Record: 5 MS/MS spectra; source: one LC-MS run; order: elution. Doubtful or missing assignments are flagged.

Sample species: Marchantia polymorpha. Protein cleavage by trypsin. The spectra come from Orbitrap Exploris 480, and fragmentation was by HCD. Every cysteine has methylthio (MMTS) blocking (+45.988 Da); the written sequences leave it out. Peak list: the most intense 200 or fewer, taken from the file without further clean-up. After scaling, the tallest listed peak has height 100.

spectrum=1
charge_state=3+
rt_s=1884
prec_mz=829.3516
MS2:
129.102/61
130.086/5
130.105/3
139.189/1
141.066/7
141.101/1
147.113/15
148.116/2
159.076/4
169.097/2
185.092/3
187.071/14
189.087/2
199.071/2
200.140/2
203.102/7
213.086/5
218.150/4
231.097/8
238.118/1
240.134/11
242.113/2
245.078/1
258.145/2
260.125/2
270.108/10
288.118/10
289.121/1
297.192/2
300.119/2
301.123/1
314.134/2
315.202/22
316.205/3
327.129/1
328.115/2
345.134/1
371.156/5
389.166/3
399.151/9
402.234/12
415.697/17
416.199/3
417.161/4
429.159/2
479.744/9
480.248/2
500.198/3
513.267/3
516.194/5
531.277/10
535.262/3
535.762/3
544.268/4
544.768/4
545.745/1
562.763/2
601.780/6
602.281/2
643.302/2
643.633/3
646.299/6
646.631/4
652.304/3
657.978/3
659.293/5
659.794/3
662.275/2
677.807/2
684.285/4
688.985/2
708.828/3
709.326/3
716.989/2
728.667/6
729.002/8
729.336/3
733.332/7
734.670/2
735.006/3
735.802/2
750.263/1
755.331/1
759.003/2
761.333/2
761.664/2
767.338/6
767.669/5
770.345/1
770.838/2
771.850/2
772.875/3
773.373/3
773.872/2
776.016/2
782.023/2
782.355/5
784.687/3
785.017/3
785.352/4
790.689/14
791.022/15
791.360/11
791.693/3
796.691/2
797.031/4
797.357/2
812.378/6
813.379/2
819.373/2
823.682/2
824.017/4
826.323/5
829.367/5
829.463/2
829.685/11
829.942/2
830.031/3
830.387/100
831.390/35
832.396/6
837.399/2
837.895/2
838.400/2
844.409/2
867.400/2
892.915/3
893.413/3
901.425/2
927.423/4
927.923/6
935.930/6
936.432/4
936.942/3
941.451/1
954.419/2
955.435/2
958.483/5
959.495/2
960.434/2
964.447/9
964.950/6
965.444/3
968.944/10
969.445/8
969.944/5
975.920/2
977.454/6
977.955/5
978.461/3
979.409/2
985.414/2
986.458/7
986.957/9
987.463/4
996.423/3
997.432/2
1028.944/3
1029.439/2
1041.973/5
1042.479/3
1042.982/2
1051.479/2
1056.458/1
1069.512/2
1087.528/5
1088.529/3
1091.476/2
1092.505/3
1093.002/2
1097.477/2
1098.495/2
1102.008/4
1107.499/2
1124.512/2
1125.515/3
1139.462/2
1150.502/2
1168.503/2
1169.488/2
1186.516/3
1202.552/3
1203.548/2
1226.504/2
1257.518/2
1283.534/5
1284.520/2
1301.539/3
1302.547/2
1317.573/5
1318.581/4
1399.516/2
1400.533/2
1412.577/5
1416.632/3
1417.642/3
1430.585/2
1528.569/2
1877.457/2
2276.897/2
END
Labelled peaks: 129.102 y1-H2O, 315.202 y3, 415.697 y8++, 147.113 y1, 187.071 b2, 402.234 y4, 240.134 internal EK-H2O, 288.118 b3, 531.277 y5, 270.108 b3-H2O, 399.151 b4-H2O, 479.744 y9++, 986.957 y18-H3PO4++ isotope, 231.097 internal TE, 986.458 y18-H3PO4++, 733.332 y7, 203.102 internal TE-CO, 935.930 y17-H3PO4++, 646.299 y6, 812.378 y8-H2O, 601.780 y11++, 130.086 y1-NH3, 958.483 y9, 1087.528 y10, 213.086 internal TE-H2O, 1317.573 y12, 659.293 y12++, 516.194 internal PSDES, 417.161 b4, 824.017 prec-NH3+++ isotope, 544.768 y10++ isotope, 218.150 y2, 936.432 y17-H3PO4++ isotope, 544.268 y10++, 159.076 a2, 797.031 prec-H3PO4+++ isotope, 987.463 y18-H3PO4++ 2nd isotope, 1318.581 y12 isotope, 535.262 y10-H2O++, 708.828 y13++, 772.875 y14++, 316.205 y3 isotope, 1088.529 y10 isotope, 1301.539 b12-H3PO4, 893.413 y16-NH3++ isotope, 185.092 internal PS, 535.762 y10-H2O++ isotope, 1202.552 y11, 659.794 y12++ isotope, 773.373 y14++ isotope, 416.199 y8++ isotope, 1186.516 b11-H3PO4, 130.105 y1-H2O isotope, 389.166 a4, 709.326 y13++ isotope, 513.267 y5-H2O, 892.915 y16-NH3++, 500.198 b5-H2O, 1399.516 b12, 297.192 y3-H2O, 1150.502 y20++, 901.425 y16++, 1430.585 b13-H3PO4, 1069.512 y10-H2O, 300.119 internal PSD, 1203.548 y11 isotope, 837.399 y15++, 837.895 y15++ isotope, 959.495 y9 isotope, 823.682 prec-NH3+++, 602.281 y11++ isotope, 429.159 internal PSDE, 813.379 y8-H2O isotope, 1528.569 b13, 169.097 internal PA, 480.248 y9++ isotope, 796.691 prec-H3PO4+++, 975.920 y17-H2O++, 148.116 y1 isotope, 838.400 y15++ 2nd isotope, 258.145 internal EK, 773.872 y14++ 2nd isotope, 1302.547 b12-H3PO4 isotope, 200.140 y2-H2O, 260.125 a3, 314.134 internal ESP, 941.451 y9-NH3, 289.121 b3 isotope, 141.101 internal PA-CO, 245.078 internal DE
Candidates:
- ADTETS(ph)QEKVDDEKPSDESPAK (fairly high, 95%)
Modified residues: phosphorylation on S6
Calculated monoisotopic mass: 2485.0381 Da
Cleavages seen: 19 of 21

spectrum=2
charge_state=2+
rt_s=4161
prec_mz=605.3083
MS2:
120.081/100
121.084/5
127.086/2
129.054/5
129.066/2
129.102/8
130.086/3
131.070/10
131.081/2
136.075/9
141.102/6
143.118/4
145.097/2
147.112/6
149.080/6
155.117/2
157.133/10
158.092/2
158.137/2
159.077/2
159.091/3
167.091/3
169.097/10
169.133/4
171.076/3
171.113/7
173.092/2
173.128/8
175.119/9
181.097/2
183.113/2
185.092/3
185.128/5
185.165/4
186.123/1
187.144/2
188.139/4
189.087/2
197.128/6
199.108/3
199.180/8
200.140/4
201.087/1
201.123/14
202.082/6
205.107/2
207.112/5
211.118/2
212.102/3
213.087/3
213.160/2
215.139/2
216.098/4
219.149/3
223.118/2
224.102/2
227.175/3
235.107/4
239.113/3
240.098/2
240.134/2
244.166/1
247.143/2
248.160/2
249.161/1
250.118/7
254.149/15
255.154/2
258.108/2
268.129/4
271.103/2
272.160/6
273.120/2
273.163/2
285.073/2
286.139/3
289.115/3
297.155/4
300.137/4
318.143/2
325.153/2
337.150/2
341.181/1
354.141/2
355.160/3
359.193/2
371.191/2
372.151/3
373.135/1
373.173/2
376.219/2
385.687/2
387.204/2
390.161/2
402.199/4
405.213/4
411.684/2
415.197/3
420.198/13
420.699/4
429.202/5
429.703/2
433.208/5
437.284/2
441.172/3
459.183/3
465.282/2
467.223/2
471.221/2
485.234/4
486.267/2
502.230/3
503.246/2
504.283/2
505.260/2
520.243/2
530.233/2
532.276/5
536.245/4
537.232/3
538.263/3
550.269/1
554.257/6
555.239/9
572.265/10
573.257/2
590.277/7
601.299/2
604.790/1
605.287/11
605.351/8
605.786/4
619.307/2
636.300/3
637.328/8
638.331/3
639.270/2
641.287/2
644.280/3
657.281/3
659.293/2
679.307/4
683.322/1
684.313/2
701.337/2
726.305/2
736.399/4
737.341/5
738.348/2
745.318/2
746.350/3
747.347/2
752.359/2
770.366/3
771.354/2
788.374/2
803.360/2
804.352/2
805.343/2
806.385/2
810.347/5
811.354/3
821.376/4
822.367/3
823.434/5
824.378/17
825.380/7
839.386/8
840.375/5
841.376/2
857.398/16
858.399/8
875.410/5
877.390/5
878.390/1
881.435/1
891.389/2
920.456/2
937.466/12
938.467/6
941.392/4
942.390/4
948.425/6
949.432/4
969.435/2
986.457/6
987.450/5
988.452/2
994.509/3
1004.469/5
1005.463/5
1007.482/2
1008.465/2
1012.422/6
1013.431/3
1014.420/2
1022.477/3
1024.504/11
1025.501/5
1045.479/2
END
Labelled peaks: 824.378 y7, 254.149 b3-H2O, 937.466 y8, 129.102 y1-H2O, 825.380 y7 isotope, 938.467 y8 isotope, 147.112 y1, 272.160 b3, 737.341 y6, 636.300 y5, 130.086 y1-NH3, 159.077 b2, 376.219 y3, 738.348 y6 isotope, 248.160 y2, 359.193 y3-NH3, 505.260 y4, 1045.479 b10-NH3, 273.163 b3 isotope, 131.081 a2, 255.154 b3-H2O isotope, 244.166 a3
Candidates:
- ASILSTMEQTK as its M+1 isotope (medium, 65%)

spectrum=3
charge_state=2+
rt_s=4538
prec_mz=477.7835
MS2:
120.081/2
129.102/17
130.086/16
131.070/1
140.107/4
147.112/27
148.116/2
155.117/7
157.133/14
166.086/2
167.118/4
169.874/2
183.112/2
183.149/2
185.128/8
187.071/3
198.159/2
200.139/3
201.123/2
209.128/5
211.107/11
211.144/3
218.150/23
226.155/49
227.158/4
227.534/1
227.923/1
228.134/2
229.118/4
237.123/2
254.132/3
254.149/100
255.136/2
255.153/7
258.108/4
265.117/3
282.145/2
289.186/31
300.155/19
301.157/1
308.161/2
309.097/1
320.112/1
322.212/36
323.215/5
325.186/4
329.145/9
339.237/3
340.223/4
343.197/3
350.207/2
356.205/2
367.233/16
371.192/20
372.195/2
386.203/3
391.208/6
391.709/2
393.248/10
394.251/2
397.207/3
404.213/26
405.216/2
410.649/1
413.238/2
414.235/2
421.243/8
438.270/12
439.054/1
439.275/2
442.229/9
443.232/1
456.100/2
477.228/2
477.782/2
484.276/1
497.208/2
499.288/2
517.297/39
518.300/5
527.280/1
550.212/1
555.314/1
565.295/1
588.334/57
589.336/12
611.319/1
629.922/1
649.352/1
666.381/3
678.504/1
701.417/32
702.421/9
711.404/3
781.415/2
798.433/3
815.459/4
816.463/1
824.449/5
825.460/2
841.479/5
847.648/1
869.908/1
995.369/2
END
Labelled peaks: 254.149 b2, 588.334 y6, 226.155 a2, 517.297 y5, 701.417 y7, 289.186 y3, 147.112 y1, 404.213 y4, 218.150 y2, 371.192 internal AIDA, 300.155 internal AID, 129.102 y1-H2O, 130.086 y1-NH3, 367.233 b3, 157.133 internal IA-CO, 438.270 b4, 589.336 y6 isotope, 702.421 y7 isotope, 185.128 internal IA, 421.243 b4-NH3, 255.153 b2 isotope, 518.300 y5 isotope, 227.158 a2 isotope, 258.108 internal DAA, 140.107 b1, 815.459 y8, 229.118 internal ID, 200.139 y2-H2O, 666.381 b6, 386.203 y4-H2O, 339.237 a3, 798.433 y8-NH3, 187.071 internal DA, 405.216 y4 isotope, 237.123 b2-NH3, 499.288 y5-H2O, 350.207 b3-NH3, 477.782 prec++, 372.195 internal AIDA isotope, 201.123 y2-NH3, 439.275 b4 isotope, 228.134 internal NI, 413.238 internal IAID, 148.116 y1 isotope, 649.352 b6-NH3, 816.463 y8 isotope, 301.157 internal AID isotope
Candidates:
- (+26)-LNIAIDAAK (fairly high, 85%)
Modified residues: an acetaldehyde adduct on the N-terminus
Calculated monoisotopic mass: 953.5546 Da
Cleavages seen: 8 of 8

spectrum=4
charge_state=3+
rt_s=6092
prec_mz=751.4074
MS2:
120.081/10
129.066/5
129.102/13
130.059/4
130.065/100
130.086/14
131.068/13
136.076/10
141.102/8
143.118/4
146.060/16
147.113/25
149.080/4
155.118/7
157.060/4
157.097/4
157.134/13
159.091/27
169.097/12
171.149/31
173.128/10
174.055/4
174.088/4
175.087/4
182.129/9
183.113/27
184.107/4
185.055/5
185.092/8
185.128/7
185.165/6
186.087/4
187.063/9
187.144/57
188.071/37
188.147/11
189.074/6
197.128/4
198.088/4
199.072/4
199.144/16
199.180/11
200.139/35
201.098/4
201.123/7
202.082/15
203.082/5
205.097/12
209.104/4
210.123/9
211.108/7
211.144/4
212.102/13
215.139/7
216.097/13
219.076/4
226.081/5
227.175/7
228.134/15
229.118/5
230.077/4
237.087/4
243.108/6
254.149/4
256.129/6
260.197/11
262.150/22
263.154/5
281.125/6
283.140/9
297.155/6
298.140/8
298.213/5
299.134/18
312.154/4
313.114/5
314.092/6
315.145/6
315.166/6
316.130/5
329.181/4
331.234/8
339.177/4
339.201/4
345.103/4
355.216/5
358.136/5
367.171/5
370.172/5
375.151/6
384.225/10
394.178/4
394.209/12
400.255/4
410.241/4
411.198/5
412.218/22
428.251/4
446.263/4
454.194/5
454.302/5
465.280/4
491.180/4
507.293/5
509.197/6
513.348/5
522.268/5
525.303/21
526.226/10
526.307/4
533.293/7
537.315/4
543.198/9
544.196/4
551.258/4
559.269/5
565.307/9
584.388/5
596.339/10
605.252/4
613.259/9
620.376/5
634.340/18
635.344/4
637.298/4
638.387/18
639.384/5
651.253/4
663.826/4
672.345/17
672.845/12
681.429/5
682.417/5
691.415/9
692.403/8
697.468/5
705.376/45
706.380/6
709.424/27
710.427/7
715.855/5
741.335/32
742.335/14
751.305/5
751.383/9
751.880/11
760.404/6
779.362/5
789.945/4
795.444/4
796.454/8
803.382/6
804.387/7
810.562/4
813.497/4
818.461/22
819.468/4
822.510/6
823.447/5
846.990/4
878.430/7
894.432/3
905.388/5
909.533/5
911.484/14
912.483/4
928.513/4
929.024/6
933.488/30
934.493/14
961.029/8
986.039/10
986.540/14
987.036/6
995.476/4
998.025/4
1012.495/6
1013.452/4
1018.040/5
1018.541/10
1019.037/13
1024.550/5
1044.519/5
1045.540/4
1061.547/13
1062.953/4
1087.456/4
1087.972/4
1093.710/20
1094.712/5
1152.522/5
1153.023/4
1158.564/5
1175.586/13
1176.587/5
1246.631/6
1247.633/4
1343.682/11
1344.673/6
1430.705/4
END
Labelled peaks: 705.376 y7, 933.488 y9, 709.424 b7, 147.113 y1, 818.461 y8, 412.218 b4, 525.303 b5, 299.134 b3, 638.387 b6, 634.340 y6, 672.345 y13++, 130.086 y1-NH3, 934.493 y9 isotope, 1175.586 y11, 212.102 b2, 129.102 y1-H2O, 1061.547 y10, 672.845 y13++ isotope, 394.209 b4-H2O, 1343.682 y13, 260.197 y2, 526.226 internal PANQD, 384.225 a4, 283.140 internal PAN, 691.415 b7-H2O, 692.403 b7-NH3, 331.234 y3, 710.427 b7 isotope, 533.293 y5, 375.151 internal ATSD, 315.166 internal NSI, 706.380 y7 isotope, 256.129 internal SPA, 1246.631 y12, 281.125 b3-H2O, 822.510 b8, 297.155 internal NSI-H2O, 1344.673 y13 isotope, 909.533 b9, 1158.564 y11-NH3, 507.293 b5-H2O, 620.376 b6-H2O, 681.429 a7, 1044.519 y10-NH3, 298.213 internal ILA, 715.855 y14++, 411.198 internal PANQ, 358.136 internal NQD, 522.268 y10-H2O++, 1176.587 y11 isotope, 370.172 internal SPAN, 446.263 y4, 819.468 y8 isotope, 635.344 y6 isotope, 1430.705 y14, 1247.633 y12 isotope, 184.107 a2, 663.826 y13-NH3++, 428.251 y4-H2O, 526.307 b5 isotope
Candidates:
- PNSIILAISPANQDIATSDAIK (high, 99%)
Modified residues: none
Calculated monoisotopic mass: 2251.2060 Da
Cleavages seen: 20 of 21
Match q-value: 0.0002

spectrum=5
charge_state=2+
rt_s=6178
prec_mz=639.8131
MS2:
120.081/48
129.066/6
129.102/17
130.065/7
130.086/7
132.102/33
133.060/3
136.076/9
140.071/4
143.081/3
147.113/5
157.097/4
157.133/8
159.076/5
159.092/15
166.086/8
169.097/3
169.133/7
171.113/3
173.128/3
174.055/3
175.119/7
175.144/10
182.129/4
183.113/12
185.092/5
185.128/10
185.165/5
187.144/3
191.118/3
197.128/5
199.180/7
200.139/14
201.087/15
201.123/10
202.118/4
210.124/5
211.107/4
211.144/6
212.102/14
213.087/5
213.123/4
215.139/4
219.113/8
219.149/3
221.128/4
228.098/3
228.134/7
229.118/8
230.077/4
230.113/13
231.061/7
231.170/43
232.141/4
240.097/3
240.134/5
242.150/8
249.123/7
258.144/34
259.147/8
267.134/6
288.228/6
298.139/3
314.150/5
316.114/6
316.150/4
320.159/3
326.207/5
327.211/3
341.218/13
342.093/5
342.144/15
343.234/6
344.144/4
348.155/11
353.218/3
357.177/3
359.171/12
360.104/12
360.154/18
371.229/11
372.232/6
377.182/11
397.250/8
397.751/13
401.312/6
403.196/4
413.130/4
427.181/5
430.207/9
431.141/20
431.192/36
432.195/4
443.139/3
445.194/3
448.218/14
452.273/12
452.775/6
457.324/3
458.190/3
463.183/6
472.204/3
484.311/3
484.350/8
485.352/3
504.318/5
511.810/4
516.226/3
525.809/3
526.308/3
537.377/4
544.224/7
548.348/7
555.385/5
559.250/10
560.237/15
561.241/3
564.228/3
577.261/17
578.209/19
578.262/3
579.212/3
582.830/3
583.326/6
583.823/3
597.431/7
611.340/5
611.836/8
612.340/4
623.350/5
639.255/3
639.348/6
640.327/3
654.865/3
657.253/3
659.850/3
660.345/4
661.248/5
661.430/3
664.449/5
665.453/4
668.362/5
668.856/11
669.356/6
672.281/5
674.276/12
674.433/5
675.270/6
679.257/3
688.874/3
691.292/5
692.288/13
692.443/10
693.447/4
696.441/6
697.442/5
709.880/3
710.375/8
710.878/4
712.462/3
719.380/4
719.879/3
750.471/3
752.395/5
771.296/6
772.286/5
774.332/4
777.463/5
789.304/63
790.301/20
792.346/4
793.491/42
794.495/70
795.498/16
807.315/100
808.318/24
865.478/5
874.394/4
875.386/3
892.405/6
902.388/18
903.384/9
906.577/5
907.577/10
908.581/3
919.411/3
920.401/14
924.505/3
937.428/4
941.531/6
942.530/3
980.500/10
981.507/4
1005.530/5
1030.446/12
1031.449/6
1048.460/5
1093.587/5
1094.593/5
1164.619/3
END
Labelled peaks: 807.315 b7, 789.304 b7-H2O, 120.081 imm. F, 231.170 y2, 431.192 b4-NH3, 132.102 y1, 808.318 b7 isotope, 790.301 b7-H2O isotope, 431.141 internal AEDD, 902.388 b8-H2O, 360.154 b3-NH3, 577.261 b5, 560.237 b5-NH3, 201.087 internal AE, 200.139 internal QV-CO, 212.102 b2-H2O, 920.401 b8, 448.218 b4, 230.113 b2, 692.288 b6, 341.218 y3-H2O, 360.104 internal EDD, 674.276 b6-H2O, 359.171 b3-H2O, 1030.446 b9-H2O, 377.182 b3, 348.155 internal FAE, 201.123 internal DI-CO, 559.250 b5-H2O, 430.207 b4-H2O, 903.384 b8-H2O isotope, 229.118 internal DI, 219.113 internal FA, 242.150 internal IQ, 231.061 internal DD, 228.134 internal QV, 249.123 internal TF, 316.114 internal AED, 463.183 internal FAED, 1031.449 b9-H2O isotope, 892.405 a8, 213.087 b2-NH3, 1048.460 b9, 342.093 internal EDD-H2O, 202.118 a2, 344.144 internal DDI, 432.195 b4-NH3 isotope, 221.128 internal TF-CO, 472.204 internal DDIQ, 357.177 internal DIQ, 320.159 internal TFA, 578.262 b5 isotope, 561.241 b5-NH3 isotope, 191.118 internal FA-CO
Candidates:
- QTFAEDDIQVL (high, 99%)
Modified residues: none
Calculated monoisotopic mass: 1277.6139 Da
Cleavages seen: 9 of 10
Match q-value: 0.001